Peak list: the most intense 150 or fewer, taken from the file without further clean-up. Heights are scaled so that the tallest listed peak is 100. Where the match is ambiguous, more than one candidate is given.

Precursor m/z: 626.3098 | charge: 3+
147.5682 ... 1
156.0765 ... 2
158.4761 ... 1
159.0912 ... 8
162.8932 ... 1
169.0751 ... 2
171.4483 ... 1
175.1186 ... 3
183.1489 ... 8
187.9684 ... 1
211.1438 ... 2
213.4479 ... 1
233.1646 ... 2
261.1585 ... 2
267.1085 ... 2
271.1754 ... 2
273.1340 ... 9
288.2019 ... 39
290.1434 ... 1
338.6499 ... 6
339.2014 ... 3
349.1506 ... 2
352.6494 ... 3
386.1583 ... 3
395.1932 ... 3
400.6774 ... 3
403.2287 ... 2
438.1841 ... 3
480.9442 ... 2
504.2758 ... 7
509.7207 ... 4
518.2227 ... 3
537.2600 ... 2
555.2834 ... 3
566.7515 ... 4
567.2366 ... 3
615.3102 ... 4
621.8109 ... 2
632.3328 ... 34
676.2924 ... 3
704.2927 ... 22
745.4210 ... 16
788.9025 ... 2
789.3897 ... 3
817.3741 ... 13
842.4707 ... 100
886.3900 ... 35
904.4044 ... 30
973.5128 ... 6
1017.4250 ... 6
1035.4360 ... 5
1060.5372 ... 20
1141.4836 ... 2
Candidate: NWHEHISMPLQTDLR [near certain, 99%]
Elemental formula: C82H125N25O24S | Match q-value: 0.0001 | Protein: Serine/threonine-protein kinase/endoribonuclease IRE2 (ERN2, Q76MJ5) | Species: Homo sapiens | Neutral mass: 1875.908 Da | Peptide ends: one end was not made by the enzyme | Order taken from the database: N1-W2
Ions assigned: y1 175.1186 | y2 288.2019 | y3 403.2287 | y4 504.2758 | y5 632.3328 | y6 745.4210 | y7 842.4707 | y8 973.5128 | y9 1060.5372 | y13++ 788.9025 | b3 438.1841 | b4 567.2366 | b5 704.2927 | b5++ 352.6494 | b6 817.3741 | b7 904.4044 | b8 1035.4360 | b8++ 518.2227 | b9++ 566.7515 | y2-NH3 271.1754 | y5-NH3 615.3102 | b6-NH3++ 400.6774 | b7-H2O 886.3900 | b8-H2O 1017.4250 | b8-NH3++ 509.7207 | a2 273.1340 | a5 676.2924 | PL-CO internal 183.1489 | PL internal 211.1438 | HE internal 267.1085 | PLQ internal 339.2014 | immonium W 159.0912

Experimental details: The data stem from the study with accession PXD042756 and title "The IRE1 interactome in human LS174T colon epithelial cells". Taxon: Homo sapiens. Conditions of this sample: strain: LS174T; material: colon epithelial cell line. Peptides were produced with trypsin as the protease. Analysis was carried out on Q Exactive. Multiply charged fragments may be listed at their singly charged m/z, since the data were charge-deconvoluted.